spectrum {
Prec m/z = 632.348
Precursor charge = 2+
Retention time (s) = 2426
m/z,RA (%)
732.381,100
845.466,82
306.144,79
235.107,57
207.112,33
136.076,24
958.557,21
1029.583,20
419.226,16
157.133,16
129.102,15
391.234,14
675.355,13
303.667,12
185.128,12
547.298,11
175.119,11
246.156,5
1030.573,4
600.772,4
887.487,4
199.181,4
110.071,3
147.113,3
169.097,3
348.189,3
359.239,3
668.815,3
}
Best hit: AYAIIGQGMIAR
How sure: 0.99
Modified residues: none
Molecular formula: C56H94N16O15S
Explained intensity: 90%
Backbone bonds with an ion: 9 of 11
Neutral mass: 1262.681 Da
Order not fixed by the main ion series: A1-Y2, G8-M9
Fragment assignments:
  136.076 immonium Y
  157.133 AI-CO internal
  175.119 y1
  185.128 AI internal
  207.112 a2
  235.107 b2
  246.156 y2
  306.144 b3
  348.189 YAI internal
  359.239 y3
  391.234 a4
  419.226 b4
  547.298 y5
  675.355 y6
  732.381 y7
  845.466 y8
  958.557 y9
  1029.583 y10

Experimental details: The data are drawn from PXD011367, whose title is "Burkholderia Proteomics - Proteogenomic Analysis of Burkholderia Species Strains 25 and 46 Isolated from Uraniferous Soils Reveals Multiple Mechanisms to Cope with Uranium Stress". organism=Burkholderia sp. H5.7(2011). Conditions of this sample: strain: SRS-46; genome: SAMN08567954; material: cells; treatment: untreated (no uranium); dose: 0 µM uranium; time: 1 day; medium: 4 M medium with 0.04% yeast extract. Peptides were produced with trypsin as the protease. Spectrometer: Q Exactive.